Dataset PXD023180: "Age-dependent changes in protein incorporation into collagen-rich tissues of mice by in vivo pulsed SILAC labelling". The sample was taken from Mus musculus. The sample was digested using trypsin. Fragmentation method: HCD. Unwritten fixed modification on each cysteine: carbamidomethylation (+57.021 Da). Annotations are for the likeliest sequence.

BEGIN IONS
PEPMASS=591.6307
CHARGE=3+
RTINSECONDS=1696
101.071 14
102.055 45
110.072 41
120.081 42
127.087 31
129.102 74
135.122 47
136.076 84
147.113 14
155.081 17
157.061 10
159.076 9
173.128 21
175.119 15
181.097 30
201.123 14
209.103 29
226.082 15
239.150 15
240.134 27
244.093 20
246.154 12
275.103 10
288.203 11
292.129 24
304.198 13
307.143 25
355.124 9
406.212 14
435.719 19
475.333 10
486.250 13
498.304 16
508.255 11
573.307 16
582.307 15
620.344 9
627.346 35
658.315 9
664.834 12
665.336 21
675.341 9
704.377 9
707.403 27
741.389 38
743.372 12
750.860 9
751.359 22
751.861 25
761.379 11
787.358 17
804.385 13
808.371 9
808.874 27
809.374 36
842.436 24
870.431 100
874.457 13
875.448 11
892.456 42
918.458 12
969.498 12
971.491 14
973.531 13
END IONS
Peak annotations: y2 +KR[Deamidated] 304.198, y5 +NEQ 675.341, y6 +E 804.385, b4 498.304, b5 +E 627.346, b6 +N 741.389, b7 +E 870.431, b7++ 435.719, b8 +V 969.498, y1-NH3 159.076, y5-NH3 658.315, y6-NH3 787.358, b2-NH3 239.150, b2-NH3++ 120.081, a7 842.436, immonium Q 101.071, immonium E 102.055
Candidate sequences:
1. VRELENEVENEQKR[Deamidated] - high, 85%
Modified residues: citrullination on R14
Formula: C72H121N23O29
Theoretical neutral mass: 1771.8701 Da
Backbone bonds with an ion: 7 of 13
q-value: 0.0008
Protein: Myosin-4 (Myh4, Q5SX39)
Residues: 1823-1836
Species: Mus musculus
Precursor neutral mass: 1771.870 Da